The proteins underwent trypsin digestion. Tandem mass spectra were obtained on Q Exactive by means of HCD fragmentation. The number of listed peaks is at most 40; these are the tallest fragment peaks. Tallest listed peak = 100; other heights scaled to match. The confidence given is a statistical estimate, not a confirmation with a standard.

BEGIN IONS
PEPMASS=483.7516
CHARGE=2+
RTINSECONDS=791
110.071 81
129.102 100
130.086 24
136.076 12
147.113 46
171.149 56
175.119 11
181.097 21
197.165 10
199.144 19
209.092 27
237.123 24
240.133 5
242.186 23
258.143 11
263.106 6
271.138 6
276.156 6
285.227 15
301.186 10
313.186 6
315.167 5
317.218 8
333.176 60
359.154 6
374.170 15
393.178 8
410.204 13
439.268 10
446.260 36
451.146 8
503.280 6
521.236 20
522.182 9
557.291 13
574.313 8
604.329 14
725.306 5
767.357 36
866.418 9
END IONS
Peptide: KIC[Trioxidation]QLGEK
Estimated confidence: 0.45
Not ruled out: KLC[Trioxidation]QLGEK, 0.45
Fragment ions, taking the likeliest candidate: y1 (147.113), y2 (276.156), y3 (333.176), y4 (446.260), y5 (574.313), y6 (725.306), b2 (242.186), b3 (393.178), b4 (521.236), y1-18 (129.102), y1-17 (130.086), y2-18 (258.143), y3-18 (315.167), y5-17 (557.291)